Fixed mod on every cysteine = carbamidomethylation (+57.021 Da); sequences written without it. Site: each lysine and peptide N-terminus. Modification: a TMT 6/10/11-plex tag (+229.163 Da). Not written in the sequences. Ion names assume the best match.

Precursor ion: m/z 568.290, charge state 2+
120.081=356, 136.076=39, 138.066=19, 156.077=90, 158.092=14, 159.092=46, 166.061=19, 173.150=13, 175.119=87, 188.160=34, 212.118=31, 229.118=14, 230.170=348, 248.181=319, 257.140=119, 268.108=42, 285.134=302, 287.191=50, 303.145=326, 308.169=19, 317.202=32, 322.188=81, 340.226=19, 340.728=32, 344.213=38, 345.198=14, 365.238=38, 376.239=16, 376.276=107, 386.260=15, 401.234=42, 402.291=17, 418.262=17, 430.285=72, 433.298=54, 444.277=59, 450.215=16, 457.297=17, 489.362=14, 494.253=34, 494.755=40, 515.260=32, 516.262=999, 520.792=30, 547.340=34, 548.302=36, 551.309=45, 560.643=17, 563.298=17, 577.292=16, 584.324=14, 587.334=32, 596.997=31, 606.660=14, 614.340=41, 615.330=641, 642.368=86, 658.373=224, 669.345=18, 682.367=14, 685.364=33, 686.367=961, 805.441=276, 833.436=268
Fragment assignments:
- y2, 303.145
- y3, 450.215
- b1, 287.191
- b2, 401.234
- b3, 516.262
- b4, 615.330
- b5, 686.367
- b6, 833.436
- y2-18, 285.134
- b5-17, 669.345
- a4, 587.334
- a5, 658.373
- a6, 805.441
- imm F, 120.081
- intact tag, 230.170
Candidate sequences:
1. GNDVAFHF (confidence 0.98)
Calculated monoisotopic mass: 1134.5661 Da; Bonds covered: 6 of 7; Protein match: Galectin-3 (LGALS3, P17931); Taxon: Homo sapiens; Specificity: one end was not made by the enzyme

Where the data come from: The biological source of the sample is Homo sapiens. The sample was digested using trypsin. These are HCD spectra acquired on Q Exactive.